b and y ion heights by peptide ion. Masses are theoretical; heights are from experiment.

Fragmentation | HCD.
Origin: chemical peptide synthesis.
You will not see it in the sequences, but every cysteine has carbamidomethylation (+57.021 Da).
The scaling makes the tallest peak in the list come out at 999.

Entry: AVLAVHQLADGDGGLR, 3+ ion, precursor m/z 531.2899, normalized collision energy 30
171.113 351 (b2)
175.119 46 (y1)
284.197 88 (b3)
288.203 10 (y2)
345.164 10 (y7²⁺)
345.224 26 (y3)
355.234 34 (b4)
360.214 8 (b7²⁺)
402.246 263 (y4)
437.225 8 (y9²⁺)
501.254 10 (y10²⁺)
517.273 59 (y5)
569.784 425 (y11²⁺)
574.294 248 (y6)
619.318 139 (y12²⁺)
654.836 270 (y13²⁺)
689.321 280 (y7)
711.378 999 (y14²⁺)
719.420 51 (b7)
760.358 286 (y8)
832.504 32 (b8)
873.442 221 (y9)
1001.501 222 (y10)
1138.560 54 (y11)

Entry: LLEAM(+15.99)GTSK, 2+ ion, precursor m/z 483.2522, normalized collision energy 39
147.113 253 (y1)
227.175 629 (b2)
234.145 673 (y2)
335.193 362 (y3)
392.214 868 (y4)
539.249 361 (y5)
610.286 736 (y6)
631.312 36 (b6)
739.329 999 (y7)
852.413 232 (y8)

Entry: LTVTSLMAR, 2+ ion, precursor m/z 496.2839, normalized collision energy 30
175.119 96 (y1)
215.139 293 (b2)
246.156 16 (y2)
377.197 83 (y3)
389.218 13 (y7²⁺)
415.255 15 (b4)
439.742 9 (y8²⁺)
502.287 8 (b5)
577.313 425 (y5)
678.360 999 (y6)
777.429 912 (y7)
878.476 323 (y8)

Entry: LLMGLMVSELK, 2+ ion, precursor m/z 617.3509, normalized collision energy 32
147.113 58 (y1)
227.175 503 (b2)
260.197 72 (y2)
389.239 38 (y3)
415.237 58 (b4)
476.271 173 (y4)
504.267 44 (y9²⁺)
575.340 151 (y5)
706.380 284 (y6)
819.464 105 (y7)
876.486 644 (y8)
1007.526 999 (y9)
1120.610 102 (y10)

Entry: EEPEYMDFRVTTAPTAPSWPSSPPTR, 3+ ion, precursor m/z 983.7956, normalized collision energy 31
175.119 62 (y1)
259.092 82 (b2)
371.198 79 (y7²⁺)
373.219 15 (y3)
464.238 63 (y8²⁺)
470.272 146 (y4)
556.280 191 (y10²⁺)
557.304 67 (y5)
591.799 40 (y11²⁺)
644.336 91 (y6)
690.849 66 (y13²⁺)
726.367 25 (y14²⁺)
741.389 999 (y7)
927.468 118 (y8)
955.000 24 (y18²⁺)
1014.500 115 (y9)
1028.534 120 (y19²⁺)
1086.048 65 (y20²⁺)
1111.553 748 (y10)
1151.568 82 (y21²⁺)
1182.590 84 (y11)
1233.099 91 (y22²⁺)
1240.557 27 (b22²⁺)
1283.638 93 (y12)
1297.621 30 (y23²⁺)
1337.610 78 (b24²⁺)
1346.147 234 (y24²⁺)
1380.691 204 (y13)
1451.728 23 (y14)
1498.652 26 (b12)
1569.689 84 (b13)
1838.827 33 (b16)